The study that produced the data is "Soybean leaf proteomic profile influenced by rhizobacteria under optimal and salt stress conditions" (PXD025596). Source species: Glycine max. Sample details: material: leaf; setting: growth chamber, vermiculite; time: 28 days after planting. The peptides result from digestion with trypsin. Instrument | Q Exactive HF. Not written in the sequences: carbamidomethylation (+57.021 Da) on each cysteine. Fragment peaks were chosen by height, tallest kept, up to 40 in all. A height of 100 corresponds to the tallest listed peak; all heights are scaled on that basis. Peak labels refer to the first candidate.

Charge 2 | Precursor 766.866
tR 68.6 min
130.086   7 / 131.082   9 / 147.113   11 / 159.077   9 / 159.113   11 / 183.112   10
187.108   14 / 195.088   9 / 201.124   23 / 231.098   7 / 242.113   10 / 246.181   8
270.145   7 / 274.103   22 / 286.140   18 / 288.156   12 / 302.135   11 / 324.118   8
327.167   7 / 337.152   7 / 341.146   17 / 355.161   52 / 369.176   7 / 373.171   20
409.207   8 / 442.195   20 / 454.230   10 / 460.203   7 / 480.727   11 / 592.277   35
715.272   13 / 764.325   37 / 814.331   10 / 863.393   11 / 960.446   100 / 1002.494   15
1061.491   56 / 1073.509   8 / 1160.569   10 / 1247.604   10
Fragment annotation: 960.446 is y9; 1061.491 is y10; 355.161 is b4-18; 764.325 is y7; 592.277 is y5; 201.124 is internal IS; 373.171 is b4; 286.140 is b3; 187.108 is internal SV; 288.156 is internal SVT; 480.727 is y9^2+; 147.113 is y1; 863.393 is y8; 159.113 is internal SV-28; 454.230 is b5-18; 183.112 is internal IS-18; 1160.569 is y11; 1247.604 is y12; 246.181 is y2; 369.176 is internal PVGD; 270.145 is internal SVT-18; 130.086 is y1-17
Putative peptide: GDISVTPVGDGCEVK, almost certain
PTMs: only the fixed ones | Elemental formula: C63H105N17O25S | Share of listed intensity explained: 71% | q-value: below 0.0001 | Precursor neutral mass: 1531.717 Da | Stretches of unproven order: G1-I3, G9-D10, G11-E13